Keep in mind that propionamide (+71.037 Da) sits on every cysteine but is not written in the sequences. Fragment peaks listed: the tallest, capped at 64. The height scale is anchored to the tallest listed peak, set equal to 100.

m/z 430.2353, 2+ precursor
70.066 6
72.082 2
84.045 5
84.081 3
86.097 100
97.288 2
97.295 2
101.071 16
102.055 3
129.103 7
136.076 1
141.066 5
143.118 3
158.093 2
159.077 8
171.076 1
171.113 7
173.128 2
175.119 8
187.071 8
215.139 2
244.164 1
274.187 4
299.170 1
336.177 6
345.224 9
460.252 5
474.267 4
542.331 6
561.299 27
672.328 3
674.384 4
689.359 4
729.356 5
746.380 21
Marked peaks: y1 +R 175.119 | y3 +GL 345.224 | y4 +E 474.267 | y5 +S 561.299 | y6 +Q 689.359 | y7 +G 746.380 | b2 +LG 171.113 | b3 +Q 299.170 | y1-NH3 158.093 | y6-NH3 672.328 | y6-H2O^2+ 336.177 | y7-NH3 729.356 | a2 143.118 | EG-CO internal 159.077 | EG internal 187.071 | imm E-H2O 84.045 | imm L/I 86.097 | imm Q 101.071 | imm E 102.055
Top candidate: LGQSEGLR (99%)
PTMs: none; Molecular formula: C35H62N12O13; Monoisotopic mass: 858.4559 Da; Explained intensity: 82%; Bond coverage: 6 of 7; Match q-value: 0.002; Taxon: Homo sapiens; Observed mass: 858.456 Da; Specificity: one end was not made by the enzyme; Order taken from the database: G6-L7

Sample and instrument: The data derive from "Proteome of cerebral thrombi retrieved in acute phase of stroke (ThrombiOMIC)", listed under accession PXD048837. Biological source: Homo sapiens. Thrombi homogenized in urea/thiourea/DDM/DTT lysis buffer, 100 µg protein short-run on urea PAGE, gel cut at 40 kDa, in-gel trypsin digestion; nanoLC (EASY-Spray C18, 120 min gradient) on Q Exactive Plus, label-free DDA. Recorded for this sample: material: cerebral thrombus; clinical group: acute ischemic stroke with large vessel occlusion; treatment: mechanical thrombectomy; extract: gel portion 130-40 kDa, in-gel tryptic digest. The digestion used trypsin. The data were collected using HCD fragmentation.